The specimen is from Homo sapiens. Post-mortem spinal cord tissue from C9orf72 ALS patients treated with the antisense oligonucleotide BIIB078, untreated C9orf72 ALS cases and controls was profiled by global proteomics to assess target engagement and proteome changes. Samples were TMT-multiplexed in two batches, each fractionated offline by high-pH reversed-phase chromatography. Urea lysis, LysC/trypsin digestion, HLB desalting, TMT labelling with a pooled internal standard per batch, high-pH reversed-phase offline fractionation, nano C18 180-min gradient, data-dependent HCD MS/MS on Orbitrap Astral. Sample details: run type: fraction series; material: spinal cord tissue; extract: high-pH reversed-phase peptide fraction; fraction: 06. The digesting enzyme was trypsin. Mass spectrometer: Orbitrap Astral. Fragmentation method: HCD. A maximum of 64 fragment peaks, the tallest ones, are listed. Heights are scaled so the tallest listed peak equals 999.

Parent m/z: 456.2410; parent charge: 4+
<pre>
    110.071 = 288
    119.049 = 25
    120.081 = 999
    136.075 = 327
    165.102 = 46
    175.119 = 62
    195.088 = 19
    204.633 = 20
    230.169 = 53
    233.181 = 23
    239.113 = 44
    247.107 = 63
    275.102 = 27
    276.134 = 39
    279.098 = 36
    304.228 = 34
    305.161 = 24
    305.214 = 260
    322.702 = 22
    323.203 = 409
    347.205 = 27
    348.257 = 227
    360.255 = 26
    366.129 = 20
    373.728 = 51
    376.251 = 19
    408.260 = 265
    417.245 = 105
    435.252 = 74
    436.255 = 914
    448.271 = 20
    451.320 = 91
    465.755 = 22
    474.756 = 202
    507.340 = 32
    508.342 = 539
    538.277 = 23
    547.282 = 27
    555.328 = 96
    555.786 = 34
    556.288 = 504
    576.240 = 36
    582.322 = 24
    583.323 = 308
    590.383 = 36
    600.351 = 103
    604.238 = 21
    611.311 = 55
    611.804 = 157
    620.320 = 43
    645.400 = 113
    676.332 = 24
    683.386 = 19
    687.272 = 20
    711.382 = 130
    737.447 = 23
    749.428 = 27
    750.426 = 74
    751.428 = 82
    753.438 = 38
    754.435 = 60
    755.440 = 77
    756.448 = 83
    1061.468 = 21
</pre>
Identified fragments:
y1 +K(+304.21)	451.320
y2 +G	508.342
y3 +H	645.400
y3++	323.203
y4++ +T	373.728
y5++ +S	417.245
y6++ +D	474.756
y7++ +Y	556.288
y8++ +Q	620.320
b1 +(+304.21)-M	436.255
b2 +F	583.323
b3 +Q	711.382
y6-H2O++	465.755
y7-H2O++	547.282
y8-H2O++	611.311
y8-NH3++	611.804
a1	408.260
a2	555.328
a3	683.386
HG internal	195.088
TH internal	239.113
FQ internal	276.134
YD internal	279.098
YDS internal	366.129
immonium H	110.071
immonium F	120.081
immonium Y	136.075
tag ion	305.214
What it could be:
1) (+304.21)-MFQYDSTHGK(+304.21) [0.99]
Mods: a TMTpro tag on the N-terminus and a TMTpro tag on K10
Molecular formula: C69[13C]14H126N16[15N]4O23S
Calculated mass: 1820.9377 Da
Precursor mass error: -1.5 ppm
Bonds covered: 9 of 9
Source protein: Glyceraldehyde-3-phosphate dehydrogenase (GAPDH, P04406)
Residues: 46-55
Observed mass: 1820.935 Da
Cleavage: one end was not made by the enzyme
Stretches of unproven order: none